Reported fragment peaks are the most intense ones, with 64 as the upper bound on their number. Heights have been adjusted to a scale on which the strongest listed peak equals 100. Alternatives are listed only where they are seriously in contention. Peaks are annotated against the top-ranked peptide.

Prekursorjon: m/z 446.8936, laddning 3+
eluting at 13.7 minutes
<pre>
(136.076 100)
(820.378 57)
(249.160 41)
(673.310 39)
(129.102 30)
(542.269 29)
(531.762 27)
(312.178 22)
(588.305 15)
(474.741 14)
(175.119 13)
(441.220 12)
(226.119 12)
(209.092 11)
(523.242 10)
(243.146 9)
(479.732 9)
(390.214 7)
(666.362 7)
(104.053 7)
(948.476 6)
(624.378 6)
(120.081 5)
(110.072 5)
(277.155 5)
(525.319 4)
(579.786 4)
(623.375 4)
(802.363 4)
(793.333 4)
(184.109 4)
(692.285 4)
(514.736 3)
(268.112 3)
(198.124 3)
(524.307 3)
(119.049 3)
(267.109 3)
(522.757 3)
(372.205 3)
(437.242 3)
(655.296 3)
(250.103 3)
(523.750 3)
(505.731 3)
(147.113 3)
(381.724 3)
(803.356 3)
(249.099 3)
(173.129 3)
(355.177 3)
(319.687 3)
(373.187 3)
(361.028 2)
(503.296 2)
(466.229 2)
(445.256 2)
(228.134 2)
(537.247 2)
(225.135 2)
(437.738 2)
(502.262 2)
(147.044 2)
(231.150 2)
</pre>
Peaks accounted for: y(1) 175.119 | y(2) 312.178 | y(3) 441.220 | y(4) 542.269 | y(5) 673.310 | y(6) 820.378 | y(7) 948.476 | y(7)^2+ 474.741 | y(8)^2+ 531.762 | y(9)^2+ 588.305 | b(2) 277.155 | b(5) 666.362 | y(5)-H2O 655.296 | y(6)-H2O 802.363 | y(6)-NH3 803.356 | y(7)-NH3^2+ 466.229 | y(8)-H2O^2+ 522.757 | y(9)-NH3^2+ 579.786 | b(3)-H2O 373.187 | b(4)-NH3 502.262 | a(2) 249.160 | int. IN 228.134 | int. NK 243.146 | int. EH-H2O 249.099 | int. EH 267.109 | int. NKF 390.214 | int. INKF 503.296 | imm M 104.053 | imm H 110.072 | imm F 120.081 | imm Y 136.076
Putative peptide: YINKFMTEHR (99%)
Chemical formula: C60H91N17O16S | Theoretical neutral mass: 1337.6550 Da | Explained intensity: 74% | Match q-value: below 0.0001 | Taxon: Methanococcus maripaludis | Residues the ladder does not order: none

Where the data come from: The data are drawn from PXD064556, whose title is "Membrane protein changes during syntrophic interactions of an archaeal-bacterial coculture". Species listed for the study: Nitratidesulfovibrio vulgaris str. Hildenborough and Methanococcus maripaludis S2. Sample conditions: treatment: monoculture; material: whole cells; medium: CCMA medium, anaerobic, 37 °C; time: stationary phase. Enzyme: trypsin. Mass spectrometer: Orbitrap Exploris 480. Fragmentation method: HCD.